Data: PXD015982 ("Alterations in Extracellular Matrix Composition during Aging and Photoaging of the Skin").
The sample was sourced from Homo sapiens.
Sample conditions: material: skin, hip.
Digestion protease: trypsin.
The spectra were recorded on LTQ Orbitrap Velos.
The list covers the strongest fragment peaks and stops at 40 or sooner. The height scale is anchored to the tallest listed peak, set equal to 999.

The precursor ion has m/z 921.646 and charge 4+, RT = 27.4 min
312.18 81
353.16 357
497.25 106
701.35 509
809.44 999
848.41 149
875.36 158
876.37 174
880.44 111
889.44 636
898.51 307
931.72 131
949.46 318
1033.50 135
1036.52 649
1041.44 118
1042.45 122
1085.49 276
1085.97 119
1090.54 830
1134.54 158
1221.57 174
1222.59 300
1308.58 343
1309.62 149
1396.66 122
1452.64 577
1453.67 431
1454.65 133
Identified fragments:
  312.18 y2 +HR
  497.25 y4 +GQ
  701.35 y6 +GF
  848.41 y7 +F
  949.46 y8 +T
  1134.54 y10 +GQ
  1221.57 y11 +S
  1308.58 y12 +S
  1452.64 y14 +GS
  1041.44 y20++
  353.16 b3 +SHQ
  875.36 b8
  876.37 b8 M+1
Best candidate: SHQSSYGQHGSGSSQSSGYGQHGSSSGQTFGFGQHR (prob. 90%)
Bonds covered: 12 of 35
Protein: Filaggrin-2 (FLG2, Q5D862)
Protein positions: 917-952
Stretches of unproven order: S1-Q3, S4-Q8, H9-S16, S17-H22, G23-S24, G27-Q28, G31-F32, G33-Q34, H35-R36